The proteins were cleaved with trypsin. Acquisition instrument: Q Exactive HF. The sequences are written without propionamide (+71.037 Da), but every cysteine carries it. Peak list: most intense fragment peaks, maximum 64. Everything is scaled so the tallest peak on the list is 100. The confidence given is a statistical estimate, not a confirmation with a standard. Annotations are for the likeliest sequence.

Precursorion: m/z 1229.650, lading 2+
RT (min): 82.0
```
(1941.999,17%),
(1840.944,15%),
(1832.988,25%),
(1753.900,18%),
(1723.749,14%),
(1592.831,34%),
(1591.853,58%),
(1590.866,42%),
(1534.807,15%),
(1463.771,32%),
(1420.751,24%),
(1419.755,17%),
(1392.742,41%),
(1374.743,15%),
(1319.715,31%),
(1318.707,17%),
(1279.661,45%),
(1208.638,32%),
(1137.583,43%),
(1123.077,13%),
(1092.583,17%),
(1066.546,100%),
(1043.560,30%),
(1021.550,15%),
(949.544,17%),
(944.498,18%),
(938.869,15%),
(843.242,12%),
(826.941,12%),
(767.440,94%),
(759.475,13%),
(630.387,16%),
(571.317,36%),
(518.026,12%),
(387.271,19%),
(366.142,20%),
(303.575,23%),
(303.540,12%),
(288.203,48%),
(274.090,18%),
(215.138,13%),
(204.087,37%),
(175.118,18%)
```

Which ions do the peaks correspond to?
{"y1": 175.118, "y2": 288.203, "y5": 571.317, "y7": 767.440, "y11": 1137.583, "y12": 1208.638, "y13": 1279.661, "y15": 1463.771, "y16": 1534.807, "y17": 1591.853, "y20": 1832.988, "y23++": 1043.560, "b13": 1066.546, "b17": 1392.742, "b17-H2O": 1374.743}

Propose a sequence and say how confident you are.
SSPTPGVGALGAALAAAPSDPVPADLR
Probability correct: 0.99

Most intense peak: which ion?
m/z 1066.546 corresponds to b13, i.e. the first 13 residues (SSPTPGVGALGAA), charge 1+.

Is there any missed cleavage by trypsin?
None were missed.

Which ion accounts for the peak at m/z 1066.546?
m/z 1066.546, ion b13, the first 13 residues (SSPTPGVGALGAA), charge 1+.